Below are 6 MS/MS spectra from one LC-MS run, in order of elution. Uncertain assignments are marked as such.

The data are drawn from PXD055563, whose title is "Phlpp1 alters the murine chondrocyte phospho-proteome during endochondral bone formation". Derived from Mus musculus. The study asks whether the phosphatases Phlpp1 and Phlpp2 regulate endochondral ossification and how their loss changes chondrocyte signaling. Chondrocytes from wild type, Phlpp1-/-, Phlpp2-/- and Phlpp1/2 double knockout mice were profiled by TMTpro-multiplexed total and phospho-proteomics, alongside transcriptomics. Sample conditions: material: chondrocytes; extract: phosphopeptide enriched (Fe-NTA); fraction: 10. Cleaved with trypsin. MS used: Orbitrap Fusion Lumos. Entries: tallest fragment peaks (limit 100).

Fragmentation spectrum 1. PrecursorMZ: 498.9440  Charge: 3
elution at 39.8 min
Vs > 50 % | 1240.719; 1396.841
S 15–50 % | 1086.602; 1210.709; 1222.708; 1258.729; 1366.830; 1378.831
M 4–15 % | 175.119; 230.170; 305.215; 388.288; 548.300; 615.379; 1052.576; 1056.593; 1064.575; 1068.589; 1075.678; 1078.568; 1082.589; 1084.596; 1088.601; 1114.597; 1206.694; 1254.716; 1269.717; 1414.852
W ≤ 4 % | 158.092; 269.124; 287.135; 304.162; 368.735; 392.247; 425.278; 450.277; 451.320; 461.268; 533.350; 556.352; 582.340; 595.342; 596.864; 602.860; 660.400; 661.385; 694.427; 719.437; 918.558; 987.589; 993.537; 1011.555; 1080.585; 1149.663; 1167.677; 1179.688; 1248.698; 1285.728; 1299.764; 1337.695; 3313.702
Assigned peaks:
y1: 175.119
y2: 304.162
y3^2+: 368.735
y4^2+: 425.278
b1: 392.247
y1-NH3: 158.092
y2-NH3: 287.135
y3-NH3: 719.437
b2-H3PO4: 461.268
b3-H3PO4: 548.300
b4-H3PO4: 661.385
cleaved tag: 305.215
Assignment: [TMTpro]-SS[Phospho]SLK[TMTpro]ER
ID confidence: weak, 55%
Could also be: [TMTpro]-SSS[Phospho]LK[TMTpro]ER (weak, 45%)

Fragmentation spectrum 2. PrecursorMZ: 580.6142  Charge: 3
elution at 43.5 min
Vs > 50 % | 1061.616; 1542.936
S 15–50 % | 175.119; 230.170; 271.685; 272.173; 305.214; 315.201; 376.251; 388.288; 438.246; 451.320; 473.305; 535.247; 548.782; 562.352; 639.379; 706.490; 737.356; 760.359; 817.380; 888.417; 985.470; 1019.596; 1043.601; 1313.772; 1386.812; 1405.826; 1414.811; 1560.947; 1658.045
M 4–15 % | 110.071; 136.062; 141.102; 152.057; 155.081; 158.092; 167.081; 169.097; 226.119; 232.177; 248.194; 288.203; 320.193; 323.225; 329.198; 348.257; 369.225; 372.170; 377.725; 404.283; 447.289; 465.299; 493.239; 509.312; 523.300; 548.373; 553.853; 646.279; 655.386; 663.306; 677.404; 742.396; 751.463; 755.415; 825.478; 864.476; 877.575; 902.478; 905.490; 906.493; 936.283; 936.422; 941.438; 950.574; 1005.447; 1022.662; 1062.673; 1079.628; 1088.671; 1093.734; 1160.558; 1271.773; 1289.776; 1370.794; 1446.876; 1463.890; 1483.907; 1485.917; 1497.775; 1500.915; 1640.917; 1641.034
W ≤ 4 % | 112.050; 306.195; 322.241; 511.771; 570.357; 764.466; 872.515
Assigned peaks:
y1: 175.119
y5: 535.247
y6: 663.306
y7: 760.359
y8: 817.380
y9: 888.417
y10: 985.470
y10^2+: 493.239
b1: 404.283
y1-NH3: 158.092
y6-NH3: 646.279
y7-NH3^2+: 372.170
b2-H3PO4: 473.305
b3-H3PO4: 570.357
b4-H2O: 737.356
b6-H3PO4: 825.478
internal PAG: 226.119
cleaved tag: 305.214
Assignment: [TMTpro]-VS[Phospho]PSPAGPQGSSER
ID confidence: very strong, 98%
Could also be: none

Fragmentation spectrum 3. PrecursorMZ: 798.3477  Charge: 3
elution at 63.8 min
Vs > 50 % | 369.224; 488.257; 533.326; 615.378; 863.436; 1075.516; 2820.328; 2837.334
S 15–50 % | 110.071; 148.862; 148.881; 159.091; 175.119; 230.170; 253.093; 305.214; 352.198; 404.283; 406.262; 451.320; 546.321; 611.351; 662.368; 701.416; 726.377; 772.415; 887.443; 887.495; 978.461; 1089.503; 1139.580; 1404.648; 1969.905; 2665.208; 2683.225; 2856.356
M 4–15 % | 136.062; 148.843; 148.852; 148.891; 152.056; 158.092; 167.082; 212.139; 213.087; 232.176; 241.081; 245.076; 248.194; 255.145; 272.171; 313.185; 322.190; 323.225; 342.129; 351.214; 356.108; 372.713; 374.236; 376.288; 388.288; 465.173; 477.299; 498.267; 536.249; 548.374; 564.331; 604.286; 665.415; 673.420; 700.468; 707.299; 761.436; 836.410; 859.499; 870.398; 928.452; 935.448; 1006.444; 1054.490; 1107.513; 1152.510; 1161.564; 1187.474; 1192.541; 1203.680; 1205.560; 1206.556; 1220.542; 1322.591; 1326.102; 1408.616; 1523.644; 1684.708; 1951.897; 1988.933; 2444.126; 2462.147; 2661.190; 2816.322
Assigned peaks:
y1: 175.119
y2: 272.171
y3: 369.224
y4: 498.267
y5: 611.351
y6: 726.377
y7: 863.436
y8: 978.461
y9: 1075.516
y10: 1206.556
y12: 1408.616
y13: 1523.644
b1: 406.262
b2: 477.299
b5: 870.398
b8: 1187.474
y1-NH3: 158.092
y2-NH3: 255.145
y3-H2O: 351.214
y3-NH3: 352.198
b3-H3PO4: 546.321
b5-H3PO4: 772.415
b6-H3PO4: 887.443
b8-H3PO4: 1089.503
b9-H3PO4: 1220.542
b13-H3PO4: 1684.708
internal PED: 342.129
internal PDHD: 465.173
internal PDHDLE: 707.299
immonium H: 110.071
cleaved tag: 305.214
Assignment: [TMTpro]-TAS[Phospho]PEDSDMPDHDLEPPR
ID confidence: very strong, 99%
Could also be: none

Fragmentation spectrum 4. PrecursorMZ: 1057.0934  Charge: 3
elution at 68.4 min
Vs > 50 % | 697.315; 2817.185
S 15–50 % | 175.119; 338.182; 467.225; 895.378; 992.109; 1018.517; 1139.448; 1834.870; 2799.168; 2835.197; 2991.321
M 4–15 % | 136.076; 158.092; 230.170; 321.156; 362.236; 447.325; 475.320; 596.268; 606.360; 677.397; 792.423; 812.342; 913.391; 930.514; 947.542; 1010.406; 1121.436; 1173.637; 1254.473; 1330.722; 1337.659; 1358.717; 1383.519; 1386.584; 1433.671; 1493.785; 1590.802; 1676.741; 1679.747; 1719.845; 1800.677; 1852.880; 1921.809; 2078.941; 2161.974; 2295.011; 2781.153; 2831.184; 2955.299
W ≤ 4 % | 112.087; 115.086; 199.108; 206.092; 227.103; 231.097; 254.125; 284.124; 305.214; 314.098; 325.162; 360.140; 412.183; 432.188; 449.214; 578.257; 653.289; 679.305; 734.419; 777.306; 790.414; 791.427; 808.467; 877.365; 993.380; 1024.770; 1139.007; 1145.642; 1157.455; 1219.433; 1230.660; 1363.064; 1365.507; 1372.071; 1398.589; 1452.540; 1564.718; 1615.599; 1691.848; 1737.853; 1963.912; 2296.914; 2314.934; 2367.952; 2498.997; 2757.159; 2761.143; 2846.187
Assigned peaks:
y1: 175.119
y2: 338.182
y3: 467.225
y4: 596.268
y5: 697.315
y6: 812.342
b1: 362.236
b2: 475.320
b3: 606.360
b4: 677.397
b5: 734.419
b7: 947.542
b9: 1173.637
b10: 1230.660
b11: 1358.717
y1-NH3: 158.092
y2-NH3: 321.156
y3-H2O: 449.214
y4-H2O: 578.257
y5-H2O: 679.305
y7-H3PO4: 895.378
y8-H3PO4: 1010.406
y9-H3PO4: 1139.448
y10-H3PO4: 1254.473
y11-H3PO4: 1383.519
b7-NH3: 930.514
b13-H3PO4: 1590.802
b14-H3PO4: 1719.845
b15-H3PO4: 1834.870
b16-H3PO4: 1963.912
b17-H3PO4: 2078.941
a2: 447.325
a9: 1145.642
a11: 1330.722
internal PE-CO: 199.108
internal PE: 227.103
internal TE: 231.097
internal PEG: 284.124
internal TEE: 360.140
internal PEGQ: 412.183
immonium R-NH3: 112.087
immonium Y: 136.076
cleaved tag: 305.214
Assignment: [TMTpro]-GLMAGGRPEGQYS[Phospho]EDEDT[Phospho]DTEEYR
ID confidence: very strong, 99%
Could also be: none

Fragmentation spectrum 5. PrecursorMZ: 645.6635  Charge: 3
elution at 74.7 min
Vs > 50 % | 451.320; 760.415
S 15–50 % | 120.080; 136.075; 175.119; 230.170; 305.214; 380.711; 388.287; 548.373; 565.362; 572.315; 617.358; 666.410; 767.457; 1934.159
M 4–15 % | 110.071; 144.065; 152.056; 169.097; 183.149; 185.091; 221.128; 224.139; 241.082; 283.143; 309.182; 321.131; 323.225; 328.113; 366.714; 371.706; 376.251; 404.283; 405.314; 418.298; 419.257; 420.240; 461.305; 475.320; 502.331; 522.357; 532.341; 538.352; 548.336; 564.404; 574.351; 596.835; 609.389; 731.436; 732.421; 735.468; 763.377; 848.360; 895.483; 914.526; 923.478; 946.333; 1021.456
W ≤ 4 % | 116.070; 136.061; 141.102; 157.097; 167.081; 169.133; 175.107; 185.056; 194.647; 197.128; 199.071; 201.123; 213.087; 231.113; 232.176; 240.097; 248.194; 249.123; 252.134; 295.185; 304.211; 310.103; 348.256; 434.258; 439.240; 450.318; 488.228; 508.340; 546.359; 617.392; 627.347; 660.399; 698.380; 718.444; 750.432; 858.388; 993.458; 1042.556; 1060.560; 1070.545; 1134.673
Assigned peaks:
y1: 451.320
y2: 565.362
y3: 666.410
y4: 767.457
y5: 914.526
b1: 144.065
b4: 858.388
b5: 1021.456
y2-NH3: 548.336
y4-NH3: 750.432
y6-NH3: 1060.560
b2-H2O: 241.082
b3-H3PO4: 328.113
b4-H3PO4: 760.415
b4-H3PO4^2+: 380.711
b5-H3PO4: 923.478
b6-H3PO4: 1070.545
a1: 116.070
a5: 993.458
internal FT-CO: 221.128
internal FT-H2O: 231.113
internal FT: 249.123
immonium F: 120.080
immonium Y: 136.075
cleaved tag: 305.214
Assignment: [Acetyl]-TDS[Phospho]K[TMTpro]YFTTNK[TMTpro]
ID confidence: strong, 85%
Could also be: [Acetyl]-T[Phospho]DSK[TMTpro]YFTTNK[TMTpro] (very weak, 15%)

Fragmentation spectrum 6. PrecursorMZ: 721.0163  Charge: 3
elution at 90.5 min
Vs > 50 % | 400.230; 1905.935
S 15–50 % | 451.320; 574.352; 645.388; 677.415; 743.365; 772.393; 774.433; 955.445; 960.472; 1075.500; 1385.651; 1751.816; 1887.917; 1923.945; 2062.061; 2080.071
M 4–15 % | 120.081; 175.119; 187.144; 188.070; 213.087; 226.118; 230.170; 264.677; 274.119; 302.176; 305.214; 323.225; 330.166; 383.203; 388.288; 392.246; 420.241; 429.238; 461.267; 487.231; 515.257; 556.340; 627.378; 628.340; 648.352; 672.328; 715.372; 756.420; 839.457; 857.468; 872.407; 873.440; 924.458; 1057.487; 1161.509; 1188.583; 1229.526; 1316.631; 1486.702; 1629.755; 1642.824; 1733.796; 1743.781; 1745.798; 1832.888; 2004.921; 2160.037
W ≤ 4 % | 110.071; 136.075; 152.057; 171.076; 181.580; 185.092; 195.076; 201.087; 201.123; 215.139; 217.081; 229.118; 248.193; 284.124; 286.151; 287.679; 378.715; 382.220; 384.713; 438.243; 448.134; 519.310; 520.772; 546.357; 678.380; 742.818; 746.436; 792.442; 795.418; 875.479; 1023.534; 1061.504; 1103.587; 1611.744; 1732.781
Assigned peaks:
y1: 175.119
y3: 400.230
y4: 515.257
y5: 628.340
y6: 715.372
y7: 772.393
y8: 873.440
y9: 960.472
y10: 1075.500
y11: 1188.583
b1: 392.246
b3: 672.328
b4: 743.365
b5: 872.407
y2-NH3: 286.151
y3-H2O: 382.220
y3-NH3: 383.203
y10-H2O: 1057.487
b2-H3PO4: 461.267
b3-H3PO4: 574.352
b4-H3PO4: 645.388
b5-H3PO4: 774.433
b6-H3PO4: 875.479
b6-H2O: 955.445
b8-H3PO4: 1103.587
internal DP-CO: 185.092
internal TL-CO: 187.144
internal AE: 201.087
internal SL: 201.123
internal DP: 213.087
internal TL: 215.139
internal PQ: 226.118
internal LD: 229.118
internal TLD: 330.166
cleaved tag: 305.214
Assignment: [TMTpro]-SS[Phospho]LAETLDSTGSLDPQR
ID confidence: very strong, 98%
Could also be: none